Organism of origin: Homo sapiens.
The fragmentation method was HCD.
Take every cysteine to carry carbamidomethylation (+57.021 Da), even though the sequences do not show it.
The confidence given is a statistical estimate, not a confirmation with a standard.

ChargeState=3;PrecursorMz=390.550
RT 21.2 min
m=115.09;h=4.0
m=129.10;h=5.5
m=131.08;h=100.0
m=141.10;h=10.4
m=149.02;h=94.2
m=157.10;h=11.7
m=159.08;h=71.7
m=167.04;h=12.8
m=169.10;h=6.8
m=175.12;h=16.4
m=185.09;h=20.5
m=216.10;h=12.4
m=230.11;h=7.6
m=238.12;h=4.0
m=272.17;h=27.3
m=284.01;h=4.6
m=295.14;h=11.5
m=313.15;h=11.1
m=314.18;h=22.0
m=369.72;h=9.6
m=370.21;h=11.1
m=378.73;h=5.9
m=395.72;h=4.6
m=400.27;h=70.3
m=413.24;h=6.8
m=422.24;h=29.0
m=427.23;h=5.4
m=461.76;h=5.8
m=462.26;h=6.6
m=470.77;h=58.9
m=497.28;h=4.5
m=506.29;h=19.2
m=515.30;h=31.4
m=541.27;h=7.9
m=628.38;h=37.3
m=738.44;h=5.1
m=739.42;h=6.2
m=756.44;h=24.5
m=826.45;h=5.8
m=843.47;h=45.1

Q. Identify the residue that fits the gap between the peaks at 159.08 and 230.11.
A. The distance between the peaks is 71.03, which fits the residue mass of alanine (A), 71.04.

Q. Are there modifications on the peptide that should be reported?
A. None.

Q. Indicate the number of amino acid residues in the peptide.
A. Residues: 11.

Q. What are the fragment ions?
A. 175.12 y1 | 272.17 y2 | 400.27 y3 | 515.30 y4 | 628.38 y5 | 756.44 y6 | 378.73 y6²⁺ | 843.47 y7 | 422.24 y7²⁺ | 470.77 y8²⁺ | 314.18 y8³⁺ | 506.29 y9²⁺ | 159.08 b2 | 230.11 b3 | 738.44 y6-H2O | 739.42 y6-NH3 | 369.72 y6-H2O²⁺ | 370.21 y6-NH3²⁺ | 826.45 y7-NH3 | 413.24 y7-H2O²⁺ | 461.76 y8-H2O²⁺ | 462.26 y8-NH3²⁺ | 131.08 a2 | 141.10 internal AP-CO | 157.10 internal PS-CO | 169.10 internal AP | 185.09 internal PS | 216.10 internal SQ | 295.14 internal PSQ-H2O | 313.15 internal PSQ | 541.27 internal PSQLD

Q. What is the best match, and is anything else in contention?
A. SAAPSQLDKPR
How sure: secure, 99%
Other contenders: none found